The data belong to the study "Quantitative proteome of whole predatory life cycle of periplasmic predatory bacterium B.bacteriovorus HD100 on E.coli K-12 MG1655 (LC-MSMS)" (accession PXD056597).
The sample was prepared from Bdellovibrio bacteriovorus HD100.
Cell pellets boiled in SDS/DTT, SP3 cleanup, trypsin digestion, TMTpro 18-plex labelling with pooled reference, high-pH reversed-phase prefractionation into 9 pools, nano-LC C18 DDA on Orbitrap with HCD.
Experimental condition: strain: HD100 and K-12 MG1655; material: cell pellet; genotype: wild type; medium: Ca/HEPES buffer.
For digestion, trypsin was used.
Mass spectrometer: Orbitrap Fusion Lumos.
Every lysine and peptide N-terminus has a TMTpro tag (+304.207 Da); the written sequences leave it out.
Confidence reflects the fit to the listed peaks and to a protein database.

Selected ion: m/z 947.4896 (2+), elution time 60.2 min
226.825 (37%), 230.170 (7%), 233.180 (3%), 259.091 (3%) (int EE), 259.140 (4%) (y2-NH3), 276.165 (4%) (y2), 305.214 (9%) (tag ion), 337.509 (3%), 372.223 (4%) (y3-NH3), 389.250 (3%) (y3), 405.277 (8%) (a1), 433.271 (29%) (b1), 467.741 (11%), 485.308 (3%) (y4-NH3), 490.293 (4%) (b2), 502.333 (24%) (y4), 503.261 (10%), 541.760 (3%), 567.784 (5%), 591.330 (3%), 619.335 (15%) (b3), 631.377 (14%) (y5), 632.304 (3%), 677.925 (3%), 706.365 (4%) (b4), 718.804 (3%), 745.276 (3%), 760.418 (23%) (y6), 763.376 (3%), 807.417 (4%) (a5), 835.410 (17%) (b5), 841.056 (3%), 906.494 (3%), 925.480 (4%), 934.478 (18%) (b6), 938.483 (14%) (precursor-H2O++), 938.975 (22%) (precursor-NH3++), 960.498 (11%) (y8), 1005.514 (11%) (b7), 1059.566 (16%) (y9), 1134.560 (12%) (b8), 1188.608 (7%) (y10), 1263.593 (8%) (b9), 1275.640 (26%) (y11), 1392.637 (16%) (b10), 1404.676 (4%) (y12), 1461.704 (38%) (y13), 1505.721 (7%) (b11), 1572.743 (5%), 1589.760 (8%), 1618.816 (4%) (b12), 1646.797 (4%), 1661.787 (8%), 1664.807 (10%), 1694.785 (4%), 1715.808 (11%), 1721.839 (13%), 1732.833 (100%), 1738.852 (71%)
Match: QGESEVAEEELLTR
Estimated probability: 99%
Other contenders: -
Theoretical neutral mass: 1892.9652 Da
Mass error: -0.3 ppm
Matched intensity: 53%
Bonds covered: 12 of 13
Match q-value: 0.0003
Protein: Iron-regulated protein frpA (frpA, Q6MNW7)
Taxon: Bdellovibrio bacteriovorus
Neutral mass: 1892.965 Da
Order taken from the database: T13-R14